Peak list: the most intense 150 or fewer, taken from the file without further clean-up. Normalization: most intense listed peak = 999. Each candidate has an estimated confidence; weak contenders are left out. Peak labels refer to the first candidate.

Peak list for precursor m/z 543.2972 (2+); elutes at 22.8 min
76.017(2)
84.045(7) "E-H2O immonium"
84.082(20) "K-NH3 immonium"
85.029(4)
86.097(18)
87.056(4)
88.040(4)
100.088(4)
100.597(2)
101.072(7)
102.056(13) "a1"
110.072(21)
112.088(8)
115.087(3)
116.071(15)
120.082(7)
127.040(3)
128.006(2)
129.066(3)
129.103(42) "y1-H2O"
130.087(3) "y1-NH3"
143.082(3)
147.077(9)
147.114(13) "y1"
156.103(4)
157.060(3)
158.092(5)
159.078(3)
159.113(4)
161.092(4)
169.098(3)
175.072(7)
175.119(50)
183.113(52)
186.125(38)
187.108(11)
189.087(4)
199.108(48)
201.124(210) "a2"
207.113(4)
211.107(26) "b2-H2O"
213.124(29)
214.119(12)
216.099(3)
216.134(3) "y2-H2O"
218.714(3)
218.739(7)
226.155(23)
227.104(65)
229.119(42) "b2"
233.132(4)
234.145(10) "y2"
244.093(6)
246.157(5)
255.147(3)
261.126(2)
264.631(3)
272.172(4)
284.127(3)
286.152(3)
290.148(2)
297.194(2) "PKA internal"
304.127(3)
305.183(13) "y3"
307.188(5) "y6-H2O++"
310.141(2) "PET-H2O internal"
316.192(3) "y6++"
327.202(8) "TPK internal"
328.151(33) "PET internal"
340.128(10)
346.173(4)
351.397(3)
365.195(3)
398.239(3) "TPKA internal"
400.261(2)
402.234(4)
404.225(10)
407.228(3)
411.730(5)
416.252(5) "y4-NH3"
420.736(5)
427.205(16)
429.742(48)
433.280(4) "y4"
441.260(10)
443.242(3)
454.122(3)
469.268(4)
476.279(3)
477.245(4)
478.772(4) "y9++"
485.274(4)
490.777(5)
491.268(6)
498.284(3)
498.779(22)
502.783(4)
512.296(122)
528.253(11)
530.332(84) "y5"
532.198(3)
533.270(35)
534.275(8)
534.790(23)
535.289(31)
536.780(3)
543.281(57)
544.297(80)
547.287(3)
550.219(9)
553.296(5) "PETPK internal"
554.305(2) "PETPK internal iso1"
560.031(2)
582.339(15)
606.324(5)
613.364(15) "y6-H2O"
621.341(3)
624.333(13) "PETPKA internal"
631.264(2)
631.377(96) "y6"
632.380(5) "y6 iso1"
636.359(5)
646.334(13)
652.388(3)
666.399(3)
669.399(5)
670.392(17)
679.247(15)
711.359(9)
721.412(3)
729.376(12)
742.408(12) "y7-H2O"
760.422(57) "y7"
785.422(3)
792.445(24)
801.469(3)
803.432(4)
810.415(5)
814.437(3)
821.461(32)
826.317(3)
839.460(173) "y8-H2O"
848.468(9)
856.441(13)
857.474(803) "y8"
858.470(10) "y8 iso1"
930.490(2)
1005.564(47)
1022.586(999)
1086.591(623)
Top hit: EVPETPKASK
Estimated probability: 99%
Modifications: none | Chemical formula: C47H80N12O17 | Calculated monoisotopic mass: 1084.5764 Da | Error: +3.1 ppm | Source protein: Melanoma-associated antigen D2 (MAGED2, Q9UNF1) | Residues the ladder does not order: none

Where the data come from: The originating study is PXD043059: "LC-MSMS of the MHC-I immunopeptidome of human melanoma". Derived from Homo sapiens. Recorded for this sample: extract: MHC class I immunoprecipitated peptides. No protease was used to prepare these peptides. The instrument was orbitrap.